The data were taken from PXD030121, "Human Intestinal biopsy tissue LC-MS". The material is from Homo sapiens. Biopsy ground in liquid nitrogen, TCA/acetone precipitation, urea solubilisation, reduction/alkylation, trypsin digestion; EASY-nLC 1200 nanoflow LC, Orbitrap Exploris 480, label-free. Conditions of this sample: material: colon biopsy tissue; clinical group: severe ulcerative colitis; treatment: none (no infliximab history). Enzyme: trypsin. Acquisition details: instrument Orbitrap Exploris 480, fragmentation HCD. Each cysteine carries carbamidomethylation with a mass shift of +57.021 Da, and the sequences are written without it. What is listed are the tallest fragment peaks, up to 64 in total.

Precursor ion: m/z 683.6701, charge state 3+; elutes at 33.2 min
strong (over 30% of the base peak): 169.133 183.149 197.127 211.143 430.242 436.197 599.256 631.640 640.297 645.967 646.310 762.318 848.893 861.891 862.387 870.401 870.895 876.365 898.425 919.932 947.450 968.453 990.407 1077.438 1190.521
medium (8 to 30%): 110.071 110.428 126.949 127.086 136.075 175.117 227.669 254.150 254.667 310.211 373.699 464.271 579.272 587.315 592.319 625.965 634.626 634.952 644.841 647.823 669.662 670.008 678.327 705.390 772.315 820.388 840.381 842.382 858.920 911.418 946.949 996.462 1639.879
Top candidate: LPVGPSHK[Carbamyl]LSNNYYCTR, leaning
Measured neutral mass: 2047.988 Da
Fragment annotation: y1 = 175.12; y3 = 436.20; y4 = 599.26; y5 = 762.32; y6 = 876.37; y7 = 990.41; y8 = 1077.44; y9 = 1190.52; y14++ = 870.40; y15++ = 919.93; y16++ = 968.45; b2 = 211.14; b3 = 310.21; b8++ = 430.24; b11++ = 587.32; y14-NH3++ = 861.89; y15-NH3++ = 911.42; a2 = 183.15; int PV-CO = 169.13; int PV = 197.13; int PVG = 254.15; immonium H = 110.07; immonium Y = 136.08; y14-NH3++ 13C = 862.39; y14++ 13C = 870.90